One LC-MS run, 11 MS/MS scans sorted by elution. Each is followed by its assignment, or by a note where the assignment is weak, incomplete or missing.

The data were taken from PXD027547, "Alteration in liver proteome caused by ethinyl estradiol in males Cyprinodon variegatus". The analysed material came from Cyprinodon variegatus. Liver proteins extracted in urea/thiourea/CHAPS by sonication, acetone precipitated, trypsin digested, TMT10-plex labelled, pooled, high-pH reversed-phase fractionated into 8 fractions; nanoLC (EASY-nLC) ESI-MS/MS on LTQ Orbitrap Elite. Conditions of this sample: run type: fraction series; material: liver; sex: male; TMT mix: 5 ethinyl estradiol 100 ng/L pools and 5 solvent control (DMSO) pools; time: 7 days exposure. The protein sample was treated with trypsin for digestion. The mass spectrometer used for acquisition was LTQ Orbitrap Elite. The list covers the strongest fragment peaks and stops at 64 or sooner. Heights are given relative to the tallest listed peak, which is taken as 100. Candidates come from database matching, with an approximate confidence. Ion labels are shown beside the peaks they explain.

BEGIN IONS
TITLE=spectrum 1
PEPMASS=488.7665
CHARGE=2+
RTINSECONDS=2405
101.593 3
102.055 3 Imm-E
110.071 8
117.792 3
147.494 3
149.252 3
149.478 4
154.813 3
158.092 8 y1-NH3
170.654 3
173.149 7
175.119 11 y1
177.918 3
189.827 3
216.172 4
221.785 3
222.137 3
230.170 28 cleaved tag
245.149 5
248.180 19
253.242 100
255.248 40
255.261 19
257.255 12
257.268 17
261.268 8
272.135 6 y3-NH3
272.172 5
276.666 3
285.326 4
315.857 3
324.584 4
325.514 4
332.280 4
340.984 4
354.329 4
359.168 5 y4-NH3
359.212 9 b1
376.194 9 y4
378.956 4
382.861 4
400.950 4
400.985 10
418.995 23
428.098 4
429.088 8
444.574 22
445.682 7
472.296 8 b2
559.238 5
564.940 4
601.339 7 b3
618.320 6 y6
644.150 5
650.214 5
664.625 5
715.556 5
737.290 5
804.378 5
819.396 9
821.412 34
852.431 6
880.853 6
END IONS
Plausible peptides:
1) (+229.16)-EIESGGR, 0.35

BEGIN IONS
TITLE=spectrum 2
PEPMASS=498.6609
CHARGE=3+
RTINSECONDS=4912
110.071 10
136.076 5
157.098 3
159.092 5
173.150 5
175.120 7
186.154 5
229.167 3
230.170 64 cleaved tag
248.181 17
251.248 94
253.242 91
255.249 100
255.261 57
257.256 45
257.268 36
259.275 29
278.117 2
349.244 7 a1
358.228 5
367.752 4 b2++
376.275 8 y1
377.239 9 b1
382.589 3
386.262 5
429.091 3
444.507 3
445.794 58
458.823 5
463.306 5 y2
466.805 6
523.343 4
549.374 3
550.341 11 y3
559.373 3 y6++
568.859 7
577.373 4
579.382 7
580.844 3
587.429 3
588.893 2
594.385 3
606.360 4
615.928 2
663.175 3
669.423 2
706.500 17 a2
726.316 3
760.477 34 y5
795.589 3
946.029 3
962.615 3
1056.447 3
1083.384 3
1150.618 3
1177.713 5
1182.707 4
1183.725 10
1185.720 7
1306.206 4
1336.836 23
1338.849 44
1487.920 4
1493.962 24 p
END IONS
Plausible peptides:
1) (+229.16)-FK(+229.16)PLSSK(+229.16), 0.60

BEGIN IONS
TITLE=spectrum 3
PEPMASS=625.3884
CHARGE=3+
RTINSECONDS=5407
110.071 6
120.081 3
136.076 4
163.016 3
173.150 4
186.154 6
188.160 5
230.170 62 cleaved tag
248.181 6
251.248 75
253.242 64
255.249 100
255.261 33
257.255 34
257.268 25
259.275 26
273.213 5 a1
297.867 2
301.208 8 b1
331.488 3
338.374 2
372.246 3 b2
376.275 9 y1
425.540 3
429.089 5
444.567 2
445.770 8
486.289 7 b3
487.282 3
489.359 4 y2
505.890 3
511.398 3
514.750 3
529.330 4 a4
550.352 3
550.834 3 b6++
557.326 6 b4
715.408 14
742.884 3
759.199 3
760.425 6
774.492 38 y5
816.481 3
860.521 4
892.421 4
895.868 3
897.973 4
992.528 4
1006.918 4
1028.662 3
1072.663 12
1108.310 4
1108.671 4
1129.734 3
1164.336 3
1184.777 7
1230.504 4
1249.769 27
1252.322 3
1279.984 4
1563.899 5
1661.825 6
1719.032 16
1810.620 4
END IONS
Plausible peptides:
1) (+229.16)-AANAWK(+229.16)PSTLK(+229.16), 0.90
Mods: a TMT 6/10/11-plex tag on the N-terminus, a TMT 6/10/11-plex tag on K6 and a TMT 6/10/11-plex tag on K11
Precursor mass error: +2.1 ppm
Order not shown by the fragments: W5-K6, P7-T9

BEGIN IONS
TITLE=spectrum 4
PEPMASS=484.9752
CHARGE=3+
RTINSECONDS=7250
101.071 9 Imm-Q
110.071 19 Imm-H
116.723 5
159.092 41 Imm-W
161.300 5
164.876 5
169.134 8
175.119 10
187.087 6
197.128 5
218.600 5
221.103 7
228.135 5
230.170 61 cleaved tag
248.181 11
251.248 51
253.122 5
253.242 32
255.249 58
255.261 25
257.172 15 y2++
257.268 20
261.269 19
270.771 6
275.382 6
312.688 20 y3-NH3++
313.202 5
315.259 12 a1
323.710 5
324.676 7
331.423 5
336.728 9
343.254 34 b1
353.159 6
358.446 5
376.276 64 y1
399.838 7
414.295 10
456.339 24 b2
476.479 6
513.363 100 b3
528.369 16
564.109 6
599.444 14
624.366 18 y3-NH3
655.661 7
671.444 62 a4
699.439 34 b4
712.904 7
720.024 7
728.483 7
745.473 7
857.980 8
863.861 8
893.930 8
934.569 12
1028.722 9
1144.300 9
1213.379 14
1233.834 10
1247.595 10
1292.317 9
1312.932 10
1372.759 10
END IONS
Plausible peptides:
1) (+229.16)-LLGWIQHK(+229.16), 0.85
Mods: a TMT 6/10/11-plex tag on the N-terminus and a TMT 6/10/11-plex tag on K8
Precursor mass error: +1.3 ppm
Protein match: Filamin-B-like (A0A3Q2DPS8)
Order not shown by the fragments: I5-Q6

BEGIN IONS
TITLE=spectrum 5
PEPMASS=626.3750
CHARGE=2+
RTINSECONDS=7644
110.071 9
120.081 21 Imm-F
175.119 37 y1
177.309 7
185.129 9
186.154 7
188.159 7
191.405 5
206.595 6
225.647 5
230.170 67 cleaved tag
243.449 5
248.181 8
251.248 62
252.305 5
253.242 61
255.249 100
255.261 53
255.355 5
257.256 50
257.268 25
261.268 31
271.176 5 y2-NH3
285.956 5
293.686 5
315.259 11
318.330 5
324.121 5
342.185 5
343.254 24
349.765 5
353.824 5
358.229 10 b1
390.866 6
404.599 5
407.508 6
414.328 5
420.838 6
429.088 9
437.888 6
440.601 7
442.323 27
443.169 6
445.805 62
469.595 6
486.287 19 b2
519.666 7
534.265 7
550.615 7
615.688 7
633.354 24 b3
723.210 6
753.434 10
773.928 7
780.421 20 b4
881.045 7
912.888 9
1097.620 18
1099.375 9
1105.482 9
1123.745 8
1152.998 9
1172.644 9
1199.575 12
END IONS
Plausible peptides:
1) (+229.16)-QQFFIALR, 0.50

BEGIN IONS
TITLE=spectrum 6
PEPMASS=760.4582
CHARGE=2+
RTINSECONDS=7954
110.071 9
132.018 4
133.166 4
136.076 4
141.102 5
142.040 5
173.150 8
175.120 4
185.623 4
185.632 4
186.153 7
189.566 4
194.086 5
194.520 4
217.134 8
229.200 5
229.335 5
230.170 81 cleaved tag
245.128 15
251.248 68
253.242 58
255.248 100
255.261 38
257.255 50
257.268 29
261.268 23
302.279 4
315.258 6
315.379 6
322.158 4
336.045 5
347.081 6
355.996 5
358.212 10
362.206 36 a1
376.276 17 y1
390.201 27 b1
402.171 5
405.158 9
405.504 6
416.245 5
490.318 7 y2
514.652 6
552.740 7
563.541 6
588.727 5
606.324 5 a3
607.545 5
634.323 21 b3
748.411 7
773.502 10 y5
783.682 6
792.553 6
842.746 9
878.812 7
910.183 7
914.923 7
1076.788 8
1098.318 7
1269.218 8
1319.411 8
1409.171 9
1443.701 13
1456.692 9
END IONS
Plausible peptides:
1) (+229.16)-C(+57.02)PFIVALNK(+229.16), 0.50

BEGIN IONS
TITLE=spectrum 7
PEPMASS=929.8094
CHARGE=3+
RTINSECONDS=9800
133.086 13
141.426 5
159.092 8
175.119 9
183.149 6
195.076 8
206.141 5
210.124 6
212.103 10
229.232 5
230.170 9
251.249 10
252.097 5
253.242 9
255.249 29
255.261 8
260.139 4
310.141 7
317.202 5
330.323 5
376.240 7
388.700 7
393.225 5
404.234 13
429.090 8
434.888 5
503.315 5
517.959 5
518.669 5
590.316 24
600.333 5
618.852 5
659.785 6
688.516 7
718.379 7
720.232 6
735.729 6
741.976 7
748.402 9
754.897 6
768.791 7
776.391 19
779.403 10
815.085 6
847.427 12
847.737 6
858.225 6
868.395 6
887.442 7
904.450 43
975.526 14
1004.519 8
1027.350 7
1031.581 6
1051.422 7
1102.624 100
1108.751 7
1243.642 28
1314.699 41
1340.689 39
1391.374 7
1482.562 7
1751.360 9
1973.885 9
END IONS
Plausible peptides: no peptide assigned

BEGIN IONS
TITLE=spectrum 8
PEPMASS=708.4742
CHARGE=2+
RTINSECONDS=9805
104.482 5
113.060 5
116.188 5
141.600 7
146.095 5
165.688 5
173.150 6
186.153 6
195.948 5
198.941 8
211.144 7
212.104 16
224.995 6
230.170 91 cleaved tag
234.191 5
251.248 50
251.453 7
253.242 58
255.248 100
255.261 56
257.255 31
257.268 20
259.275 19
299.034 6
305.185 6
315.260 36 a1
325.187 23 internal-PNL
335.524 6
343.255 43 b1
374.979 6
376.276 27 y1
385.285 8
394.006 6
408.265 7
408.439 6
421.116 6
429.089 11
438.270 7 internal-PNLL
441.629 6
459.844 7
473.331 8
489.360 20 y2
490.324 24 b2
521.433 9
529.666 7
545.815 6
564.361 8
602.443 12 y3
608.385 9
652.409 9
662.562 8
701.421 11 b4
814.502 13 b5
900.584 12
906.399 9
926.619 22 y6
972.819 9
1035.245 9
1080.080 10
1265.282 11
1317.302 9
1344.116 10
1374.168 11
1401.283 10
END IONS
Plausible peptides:
1) (+229.16)-LFPNLLIK(+229.16), 0.85
Mods: a TMT 6/10/11-plex tag on the N-terminus and a TMT 6/10/11-plex tag on K8
Precursor mass error: +1.5 ppm
Protein match: Phosphoribosylformylglycinamidine synthase (A0A3Q2CY86)
Order not shown by the fragments: P3-N4

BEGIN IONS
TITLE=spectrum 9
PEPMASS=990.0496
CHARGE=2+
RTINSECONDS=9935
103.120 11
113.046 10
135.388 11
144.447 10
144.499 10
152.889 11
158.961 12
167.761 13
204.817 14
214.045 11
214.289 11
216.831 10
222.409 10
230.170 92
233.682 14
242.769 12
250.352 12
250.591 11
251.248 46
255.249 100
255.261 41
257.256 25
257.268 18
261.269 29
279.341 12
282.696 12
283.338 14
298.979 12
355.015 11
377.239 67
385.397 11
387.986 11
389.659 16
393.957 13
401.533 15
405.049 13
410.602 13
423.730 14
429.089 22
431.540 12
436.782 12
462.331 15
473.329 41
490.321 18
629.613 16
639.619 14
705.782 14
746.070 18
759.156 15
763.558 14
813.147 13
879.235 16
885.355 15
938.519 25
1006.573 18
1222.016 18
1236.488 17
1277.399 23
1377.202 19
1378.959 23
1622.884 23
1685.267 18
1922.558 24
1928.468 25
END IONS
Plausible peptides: unknown

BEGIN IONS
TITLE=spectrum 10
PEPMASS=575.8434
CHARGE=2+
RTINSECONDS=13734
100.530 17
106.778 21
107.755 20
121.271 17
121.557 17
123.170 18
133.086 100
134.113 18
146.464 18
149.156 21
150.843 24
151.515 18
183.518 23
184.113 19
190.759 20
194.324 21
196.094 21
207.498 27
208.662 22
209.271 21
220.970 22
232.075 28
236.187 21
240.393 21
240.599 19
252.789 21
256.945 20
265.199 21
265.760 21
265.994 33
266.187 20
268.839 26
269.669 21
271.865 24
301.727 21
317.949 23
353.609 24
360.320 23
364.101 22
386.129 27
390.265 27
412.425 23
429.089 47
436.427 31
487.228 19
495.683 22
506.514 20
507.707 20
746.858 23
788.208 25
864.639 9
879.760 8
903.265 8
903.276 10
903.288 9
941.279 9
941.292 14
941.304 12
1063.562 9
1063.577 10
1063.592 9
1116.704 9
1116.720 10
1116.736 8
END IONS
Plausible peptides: unknown

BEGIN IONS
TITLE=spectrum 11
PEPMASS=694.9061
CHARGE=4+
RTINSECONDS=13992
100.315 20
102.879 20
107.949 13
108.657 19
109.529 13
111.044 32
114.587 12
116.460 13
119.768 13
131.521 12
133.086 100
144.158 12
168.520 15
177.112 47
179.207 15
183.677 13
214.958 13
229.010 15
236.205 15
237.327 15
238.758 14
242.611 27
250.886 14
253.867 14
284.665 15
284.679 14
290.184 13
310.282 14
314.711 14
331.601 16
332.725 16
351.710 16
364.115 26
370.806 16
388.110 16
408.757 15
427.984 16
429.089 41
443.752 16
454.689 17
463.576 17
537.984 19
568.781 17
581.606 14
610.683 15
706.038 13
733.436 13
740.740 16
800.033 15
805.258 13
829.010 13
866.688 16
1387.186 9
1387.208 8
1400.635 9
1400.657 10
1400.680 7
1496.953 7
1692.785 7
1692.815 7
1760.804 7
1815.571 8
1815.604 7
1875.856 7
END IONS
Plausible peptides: no peptide assigned